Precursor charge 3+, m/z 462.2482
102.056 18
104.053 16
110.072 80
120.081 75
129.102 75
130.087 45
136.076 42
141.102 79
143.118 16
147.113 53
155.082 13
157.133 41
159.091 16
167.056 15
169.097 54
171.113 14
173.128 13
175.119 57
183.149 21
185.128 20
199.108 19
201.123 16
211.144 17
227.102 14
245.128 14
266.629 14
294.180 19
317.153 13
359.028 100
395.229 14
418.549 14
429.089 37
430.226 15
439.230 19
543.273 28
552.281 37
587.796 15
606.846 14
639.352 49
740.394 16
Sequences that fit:
- LPAPEHTPFTFK, probability 99%
Calculated mass: 1383.7187 Da | Intensity explained: 63% | Bonds covered: 8 of 11 | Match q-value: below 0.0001 | Observed mass: 1383.723 Da
Peak assignments: immonium E at 102.056, immonium H at 110.072, immonium F at 120.081, y1-H2O at 129.102, y1-NH3 at 130.087, internal PA-CO at 141.102, y1 at 147.113, internal PA at 169.097, internal TP-CO at 171.113, a2 at 183.149, internal TP at 199.108, b2 at 211.144, internal PE at 227.102, internal PF at 245.128, y2 at 294.180, y3 at 395.229, y7-H2O++ at 430.226, y7++ at 439.230, y9-H2O++ at 543.273, y9++ at 552.281, y10++ at 587.796, y5 at 639.352, y6 at 740.394

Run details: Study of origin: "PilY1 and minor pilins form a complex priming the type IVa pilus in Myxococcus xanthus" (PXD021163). Taxon: Myxococcus xanthus DK 1622. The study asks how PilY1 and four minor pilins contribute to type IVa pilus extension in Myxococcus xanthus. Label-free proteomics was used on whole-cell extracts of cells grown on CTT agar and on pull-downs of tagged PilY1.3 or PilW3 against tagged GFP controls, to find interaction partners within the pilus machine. Experimental condition: strain: DK1622 derivative. Digestion was done with trypsin. The instrument in this experiment was Q Exactive.